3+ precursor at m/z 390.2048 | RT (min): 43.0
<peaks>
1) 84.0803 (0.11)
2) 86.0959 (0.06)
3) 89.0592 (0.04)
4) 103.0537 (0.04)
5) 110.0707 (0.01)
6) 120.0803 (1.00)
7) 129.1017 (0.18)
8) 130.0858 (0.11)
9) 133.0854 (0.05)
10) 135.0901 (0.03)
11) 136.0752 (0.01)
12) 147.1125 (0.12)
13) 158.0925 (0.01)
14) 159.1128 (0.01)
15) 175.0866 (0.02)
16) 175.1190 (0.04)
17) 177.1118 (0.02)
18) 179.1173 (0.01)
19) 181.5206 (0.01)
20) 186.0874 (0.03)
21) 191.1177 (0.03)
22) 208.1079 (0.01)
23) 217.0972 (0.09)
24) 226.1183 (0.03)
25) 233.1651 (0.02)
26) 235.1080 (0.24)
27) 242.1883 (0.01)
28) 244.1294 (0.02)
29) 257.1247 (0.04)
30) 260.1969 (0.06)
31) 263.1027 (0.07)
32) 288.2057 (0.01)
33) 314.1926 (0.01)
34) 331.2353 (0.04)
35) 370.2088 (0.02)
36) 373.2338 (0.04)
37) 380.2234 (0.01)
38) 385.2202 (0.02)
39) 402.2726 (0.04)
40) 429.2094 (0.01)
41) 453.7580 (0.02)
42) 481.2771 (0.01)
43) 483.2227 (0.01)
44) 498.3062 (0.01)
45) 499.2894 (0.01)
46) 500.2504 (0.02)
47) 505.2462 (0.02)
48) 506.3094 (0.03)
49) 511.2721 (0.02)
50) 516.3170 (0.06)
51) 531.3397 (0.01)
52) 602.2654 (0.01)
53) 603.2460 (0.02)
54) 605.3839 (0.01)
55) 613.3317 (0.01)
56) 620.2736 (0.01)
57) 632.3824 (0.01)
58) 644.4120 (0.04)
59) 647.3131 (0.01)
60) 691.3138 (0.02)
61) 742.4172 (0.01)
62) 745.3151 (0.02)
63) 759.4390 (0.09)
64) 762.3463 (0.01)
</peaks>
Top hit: FDFDKNAALK
Conf.: 0.99
Next best: none in contention
Chemical formula: C54H81N13O16 | Matched intensity: 76% | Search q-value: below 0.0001 | From protein: Translation elongation factor 2 family protein, putative (TGME49_205470, S8F5K7) | Position in protein: 733-742 | Order not fixed by the main ion series: none
Ions assigned:
mz,ion
120.0803,immonium F
235.1080,a(2)
129.1017,y(1)-H2O
147.1125,y(1)
84.0803,immonium K-NH3
130.0858,y(1)-NH3
759.4390,y(7)
263.1027,b(2)
516.3170,y(5)
260.1969,y(2)
86.0959,immonium L/I
402.2726,y(4)
644.4120,y(6)
257.1247,internal NAA
331.2353,y(3)
186.0874,internal NA
453.7580,y(8)²⁺
244.1294,internal DK
511.2721,y(9)²⁺
505.2462,internal FDKN
385.2202,internal KNAA
370.2088,internal NAAL
314.1926,y(6)-NH3²⁺
380.2234,y(7)²⁺
158.0925,internal NA-CO
242.1883,y(2)-H2O
429.2094,internal DKNA
742.4172,y(7)-NH3
499.2894,y(5)-NH3

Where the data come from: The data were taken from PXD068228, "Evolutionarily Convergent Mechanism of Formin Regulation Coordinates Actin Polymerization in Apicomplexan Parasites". The sample was obtained from Toxoplasma gondii ME49. Sample details: strain: ME49; extract: in-gel tryptic digest. Peptides were generated by digestion with trypsin. Source instrument: Orbitrap Eclipse.